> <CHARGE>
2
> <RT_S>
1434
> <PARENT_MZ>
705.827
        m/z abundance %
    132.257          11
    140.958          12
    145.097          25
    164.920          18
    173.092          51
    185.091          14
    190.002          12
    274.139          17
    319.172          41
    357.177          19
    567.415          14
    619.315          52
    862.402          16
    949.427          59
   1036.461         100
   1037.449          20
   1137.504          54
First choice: TATTSSNESNVGSR
ID confidence: 99%
Molecular formula: C53H91N19O26; Calculated mass: 1409.6383 Da; Matched intensity: 81%; Bonds covered: 7 of 13; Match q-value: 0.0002; Species: Saccharomyces cerevisiae; Neutral mass: 1409.639 Da
Annotated peaks: 319.17: y3, 619.32: y6, 862.40: y8, 949.43: y9, 1036.46: y10, 1137.50: y11, 173.09: b2, 274.14: b3, 357.18: b4-H2O, 145.10: a2

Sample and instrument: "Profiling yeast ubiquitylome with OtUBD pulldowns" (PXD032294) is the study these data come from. The sample derives from Saccharomyces cerevisiae. Conditions of this sample: material: whole cell lysate, affinity pulldown eluate; medium: YPD; time: mid-exponential phase. The digest was prepared with trypsin. The mass spectrometer was Q Exactive.